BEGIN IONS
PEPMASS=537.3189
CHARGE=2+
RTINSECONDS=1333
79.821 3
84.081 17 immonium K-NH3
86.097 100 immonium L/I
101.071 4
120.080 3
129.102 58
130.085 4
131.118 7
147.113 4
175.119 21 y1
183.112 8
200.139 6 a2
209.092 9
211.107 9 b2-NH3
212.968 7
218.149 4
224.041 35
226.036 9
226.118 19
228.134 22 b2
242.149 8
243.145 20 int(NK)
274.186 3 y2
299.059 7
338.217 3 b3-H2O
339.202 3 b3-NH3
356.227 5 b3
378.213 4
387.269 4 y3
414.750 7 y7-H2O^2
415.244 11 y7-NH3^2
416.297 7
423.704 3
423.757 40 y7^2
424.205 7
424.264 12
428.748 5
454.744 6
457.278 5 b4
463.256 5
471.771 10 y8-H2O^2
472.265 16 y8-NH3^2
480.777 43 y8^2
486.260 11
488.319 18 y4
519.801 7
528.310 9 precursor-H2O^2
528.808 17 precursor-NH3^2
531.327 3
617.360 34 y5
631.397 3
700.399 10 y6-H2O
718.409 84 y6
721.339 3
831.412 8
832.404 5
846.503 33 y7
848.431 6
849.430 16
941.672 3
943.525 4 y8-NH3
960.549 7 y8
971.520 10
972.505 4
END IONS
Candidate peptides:
1. INKTETLVR (confidence 0.99)
Molecular formula: C46H84N14O15 | Calculated mass: 1072.6241 Da | Precursor mass error: -0.8 ppm | Share of listed intensity explained: 64% | Bond coverage: 8 of 8 | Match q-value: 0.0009 | Protein: Phosphoserine aminotransferase (PSAT1, A0A3S5ZPF7) | Measured neutral mass: 1072.623 Da | Cleavage: one end was not made by the enzyme | Residues whose order the peaks leave open: none

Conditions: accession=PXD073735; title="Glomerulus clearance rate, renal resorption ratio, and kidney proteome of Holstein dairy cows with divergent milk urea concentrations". The sample was prepared from Bos taurus. Sample details: strain: German Holstein; material: kidney cortex and medulla; medium: total mixed ration, 15% crude protein. Peptides were produced with trypsin as the protease. Data acquired on Q Exactive HF.